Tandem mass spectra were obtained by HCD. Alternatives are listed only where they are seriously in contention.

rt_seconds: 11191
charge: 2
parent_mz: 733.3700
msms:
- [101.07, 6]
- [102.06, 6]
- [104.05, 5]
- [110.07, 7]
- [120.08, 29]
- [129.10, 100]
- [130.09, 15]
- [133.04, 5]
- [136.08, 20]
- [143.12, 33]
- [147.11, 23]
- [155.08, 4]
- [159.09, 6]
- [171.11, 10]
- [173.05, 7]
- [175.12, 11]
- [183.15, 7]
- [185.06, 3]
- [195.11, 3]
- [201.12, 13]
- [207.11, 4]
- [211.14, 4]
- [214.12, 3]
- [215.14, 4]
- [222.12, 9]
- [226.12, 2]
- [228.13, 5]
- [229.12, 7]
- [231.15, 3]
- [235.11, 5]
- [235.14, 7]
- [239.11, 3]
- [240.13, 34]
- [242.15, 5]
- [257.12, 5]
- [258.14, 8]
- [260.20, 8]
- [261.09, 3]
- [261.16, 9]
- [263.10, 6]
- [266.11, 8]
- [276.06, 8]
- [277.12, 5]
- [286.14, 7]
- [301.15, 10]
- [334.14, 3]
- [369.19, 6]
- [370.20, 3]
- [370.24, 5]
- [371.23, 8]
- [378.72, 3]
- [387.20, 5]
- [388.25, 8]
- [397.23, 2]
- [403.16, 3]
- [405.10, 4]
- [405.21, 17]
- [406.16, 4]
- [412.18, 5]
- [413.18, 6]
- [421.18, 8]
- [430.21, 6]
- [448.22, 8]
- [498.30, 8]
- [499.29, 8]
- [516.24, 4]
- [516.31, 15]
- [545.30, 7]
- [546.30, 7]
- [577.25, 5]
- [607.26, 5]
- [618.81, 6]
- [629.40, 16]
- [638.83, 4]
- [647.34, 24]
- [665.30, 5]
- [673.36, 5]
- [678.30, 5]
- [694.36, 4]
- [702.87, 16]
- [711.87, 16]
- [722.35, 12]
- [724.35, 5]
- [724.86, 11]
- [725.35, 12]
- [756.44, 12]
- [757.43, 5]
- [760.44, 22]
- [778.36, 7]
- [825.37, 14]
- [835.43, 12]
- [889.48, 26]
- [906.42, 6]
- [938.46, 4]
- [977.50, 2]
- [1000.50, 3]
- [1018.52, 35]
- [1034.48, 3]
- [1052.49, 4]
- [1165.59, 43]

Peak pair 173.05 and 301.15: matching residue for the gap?
The separation is 128.10, consistent with lysine (K) at residue mass 128.09.

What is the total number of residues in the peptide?
Length: 11 residues.

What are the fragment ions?
147.11: y(1) +K, 260.20: y(2) +I, 388.25: y(3) +Q, 516.31: y(4) +Q, 629.40: y(5) +I, 760.44: y(6) +M, 889.48: y(7) +E, 1018.52: y(8) +E, 1165.59: y(9) +F, 647.34: y(10)++ +K, 173.05: b(1) +[Carbamyl]-E, 301.15: b(2) +K, 448.22: b(3) +F, 577.25: b(4) +E, 129.10: y(1)-H2O, 130.09: y(1)-NH3, 370.24: y(3)-H2O, 371.23: y(3)-NH3, 498.30: y(4)-H2O, 499.29: y(4)-NH3, 638.83: y(10)-NH3++, 430.21: b(3)-H2O, 724.86: precursor-NH3++, 370.20: internal-IQQ, 387.20: internal-KFE-H2O, 405.21: internal-KFE, 406.16: internal-FEE, 101.07: Imm-Q, 102.06: Imm-E, 104.05: Imm-M, 120.08: Imm-F, 725.35: precursor-NH3++ iso1

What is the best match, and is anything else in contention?
[Carbamyl]-EKFEEMIQQIK
Certainty: near certain, 99%

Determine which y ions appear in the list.
y1, y2, y3, y4, y5, y6, y7, y8, y9 and y10.

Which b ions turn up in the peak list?
b1, b2, b3 and b4.

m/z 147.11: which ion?
The peak at m/z 147.11 is assigned to y(1), which represents the last residue (K), charge 1+.

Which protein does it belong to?
T-complex protein 1 subunit epsilon (CCT5, P48643), residues 283 to 293.